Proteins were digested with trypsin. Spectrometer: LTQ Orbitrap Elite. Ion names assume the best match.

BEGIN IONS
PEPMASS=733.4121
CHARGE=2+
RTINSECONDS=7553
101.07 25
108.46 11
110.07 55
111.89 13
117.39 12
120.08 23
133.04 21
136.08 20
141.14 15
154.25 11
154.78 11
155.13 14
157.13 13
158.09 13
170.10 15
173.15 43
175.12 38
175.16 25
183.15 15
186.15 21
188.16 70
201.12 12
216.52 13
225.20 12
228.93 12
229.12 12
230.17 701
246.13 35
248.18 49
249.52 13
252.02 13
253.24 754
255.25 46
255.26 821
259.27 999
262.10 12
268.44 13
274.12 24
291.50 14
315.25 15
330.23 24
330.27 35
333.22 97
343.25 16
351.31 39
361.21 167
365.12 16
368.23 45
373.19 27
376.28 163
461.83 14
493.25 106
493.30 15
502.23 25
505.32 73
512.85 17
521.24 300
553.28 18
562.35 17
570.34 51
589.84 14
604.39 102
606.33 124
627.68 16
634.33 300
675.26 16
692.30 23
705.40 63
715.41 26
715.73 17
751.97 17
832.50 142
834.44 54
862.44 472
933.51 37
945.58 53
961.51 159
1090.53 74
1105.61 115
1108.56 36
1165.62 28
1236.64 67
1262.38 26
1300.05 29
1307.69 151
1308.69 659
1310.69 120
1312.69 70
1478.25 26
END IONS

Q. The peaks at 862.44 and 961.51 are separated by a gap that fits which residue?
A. Gap: 99.07 | Match: valine (V) | Residue mass: 99.07

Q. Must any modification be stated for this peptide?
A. Yes: a TMT 6/10/11-plex tag on the N-terminus, carbamidomethylation on C2 and a TMT 6/10/11-plex tag on K8.

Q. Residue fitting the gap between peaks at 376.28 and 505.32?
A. The peaks are 129.04 apart, matching glutamate (E) with residue mass 129.04.

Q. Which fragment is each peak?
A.
* 376.28 = y1
* 505.32 = y2
* 604.39 = y3
* 832.50 = y5
* 945.58 = y6
* 1105.61 = y7
* 361.21 = b1
* 521.24 = b2
* 634.33 = b3
* 862.44 = b5
* 961.51 = b6
* 715.41 = y4-H2O
* 333.22 = a1
* 493.25 = a2
* 606.33 = a3
* 834.44 = a5
* 933.51 = a6
* 373.19 = C(cam)LV internal
* 502.23 = C(cam)LVE internal
* 133.04 = imm(C(cam))
* 230.17 = cleaved tag

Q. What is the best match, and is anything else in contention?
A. (tmt)-MC(cam)LVEVEK(tmt), probability 0.99